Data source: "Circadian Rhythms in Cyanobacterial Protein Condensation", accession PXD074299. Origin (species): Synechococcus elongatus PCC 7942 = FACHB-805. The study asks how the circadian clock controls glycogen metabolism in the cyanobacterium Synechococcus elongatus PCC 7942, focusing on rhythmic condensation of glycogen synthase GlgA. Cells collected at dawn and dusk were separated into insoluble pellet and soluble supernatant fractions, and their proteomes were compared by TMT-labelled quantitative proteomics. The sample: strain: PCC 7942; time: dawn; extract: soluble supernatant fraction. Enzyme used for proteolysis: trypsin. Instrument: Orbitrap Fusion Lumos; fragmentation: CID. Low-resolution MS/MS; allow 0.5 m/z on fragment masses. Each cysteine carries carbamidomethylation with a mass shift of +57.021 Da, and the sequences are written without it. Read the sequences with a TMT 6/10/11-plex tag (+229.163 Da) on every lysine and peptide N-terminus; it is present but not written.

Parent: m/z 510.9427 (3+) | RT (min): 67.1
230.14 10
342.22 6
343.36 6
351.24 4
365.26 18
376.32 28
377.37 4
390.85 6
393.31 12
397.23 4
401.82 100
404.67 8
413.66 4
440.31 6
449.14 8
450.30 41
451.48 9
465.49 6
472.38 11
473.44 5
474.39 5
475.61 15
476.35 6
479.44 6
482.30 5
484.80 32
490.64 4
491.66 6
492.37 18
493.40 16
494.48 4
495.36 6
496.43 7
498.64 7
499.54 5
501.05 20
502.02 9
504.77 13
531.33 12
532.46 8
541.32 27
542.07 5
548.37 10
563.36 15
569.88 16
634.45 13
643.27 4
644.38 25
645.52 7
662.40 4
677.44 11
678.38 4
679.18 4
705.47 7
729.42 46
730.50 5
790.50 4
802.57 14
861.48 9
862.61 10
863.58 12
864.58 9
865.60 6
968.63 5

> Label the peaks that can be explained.
- 393.31: y3 +FAR
- 450.30: y4 +G
- 563.36: y5 +I
- 634.45: y6 +A
- 705.47: y7 +A
- 802.57: y8 +P
- 401.82: y8^2
- 501.05: y10^2 +PT
- 531.33: b3 +DGE
- 729.42: b5 +PT
- 365.26: b5^2
- 449.14: b7^2 +PA
- 968.63: b8 +A
- 484.80: b8^2
- 541.32: b9^2 +I
- 569.88: b10^2 +G
- 376.32: y3-NH3
- 440.31: b7-H2O^2
- 377.37: y3-NH3 isotope
- 451.48: y4 isotope
- 730.50: b5 isotope

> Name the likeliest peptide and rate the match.
DGEPTPAAIGFAR (almost certain, 99%)

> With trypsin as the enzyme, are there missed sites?
It has none.

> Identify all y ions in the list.
y3, y4, y5, y6, y7, y8 and y10.

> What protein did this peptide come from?
Glycine--tRNA ligase beta subunit (glyS, Q31SB9), residues 81 to 93; number of other genes with the same peptide: 1.

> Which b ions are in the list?
b3, b5, b7, b8, b9 and b10.